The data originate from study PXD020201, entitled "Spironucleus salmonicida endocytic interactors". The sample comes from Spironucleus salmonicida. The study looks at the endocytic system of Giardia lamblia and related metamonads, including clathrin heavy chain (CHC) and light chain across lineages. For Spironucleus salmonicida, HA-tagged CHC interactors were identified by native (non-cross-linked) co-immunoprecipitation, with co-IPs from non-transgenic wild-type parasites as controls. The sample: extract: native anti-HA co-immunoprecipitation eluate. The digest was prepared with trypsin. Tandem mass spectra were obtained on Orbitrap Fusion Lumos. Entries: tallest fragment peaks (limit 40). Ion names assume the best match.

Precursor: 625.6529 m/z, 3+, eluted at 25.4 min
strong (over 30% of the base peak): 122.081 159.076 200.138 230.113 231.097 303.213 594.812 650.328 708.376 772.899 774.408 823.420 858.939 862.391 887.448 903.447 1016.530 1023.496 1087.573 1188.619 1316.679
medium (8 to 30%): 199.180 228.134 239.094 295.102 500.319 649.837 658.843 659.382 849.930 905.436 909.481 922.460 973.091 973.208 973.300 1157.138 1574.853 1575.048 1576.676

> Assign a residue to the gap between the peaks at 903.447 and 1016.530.
Gap 113.083: leucine or isoleucine (L/I), residue mass 113.084.

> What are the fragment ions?
159.076 b2
200.138 VQ-CO internal
228.134 VQ internal
230.113 b3
231.097 TE internal
303.213 y2
594.812 y10²⁺
649.837 y11-H2O²⁺
650.328 y11-NH3²⁺
658.843 y11²⁺
659.382 y5
708.376 y12²⁺
772.899 y13²⁺
774.408 y6
823.420 y14²⁺
849.930 y15-H2O²⁺
858.939 y15²⁺
887.448 y16²⁺
903.447 y7
1016.530 y8
1087.573 y9
1188.619 y10
1316.679 y11

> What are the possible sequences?
TGATEVQTALEDNLEKR (high)